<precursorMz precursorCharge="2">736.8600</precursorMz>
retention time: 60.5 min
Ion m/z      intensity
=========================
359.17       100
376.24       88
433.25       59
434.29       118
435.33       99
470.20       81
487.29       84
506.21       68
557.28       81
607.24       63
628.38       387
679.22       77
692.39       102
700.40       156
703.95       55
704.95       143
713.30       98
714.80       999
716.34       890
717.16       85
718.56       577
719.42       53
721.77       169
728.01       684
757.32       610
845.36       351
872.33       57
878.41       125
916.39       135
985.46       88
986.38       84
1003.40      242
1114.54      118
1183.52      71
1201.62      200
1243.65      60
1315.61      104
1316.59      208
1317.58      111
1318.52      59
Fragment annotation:
557.28: y(5)
628.38: y(6) +A
757.32: y(7) +E
872.33: y(8) +D
1114.54: y(10) +QN
359.17: b(1) +[+229.1629]-E
487.29: b(2) +Q
716.34: b(4) +ND
845.36: b(5) +E
916.39: b(6) +A
1003.40: b(7) +S
1201.62: b(9) +PT
985.46: b(7)-H2O
1183.52: b(9)-H2O
470.20: y(4) or b(2)-NH3
728.01: precursor-H2O++
717.16: b(4) M+1
Candidate: [+229.1629]-EQNDEASPTPR (confidence 99%)
Precursor mass error: -3.5 ppm | Bonds covered: 8 of 10 | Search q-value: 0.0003 | Neutral mass: 1471.705 Da | Residues whose order the peaks leave open: P8-T9, P10-R11

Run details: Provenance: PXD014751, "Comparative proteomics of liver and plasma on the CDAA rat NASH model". Species of origin: Rattus norvegicus. The sample was digested using trypsin. Run on Orbitrap Fusion Lumos, fragmented with CID. Expect fragment mass errors of up to 0.5 m/z.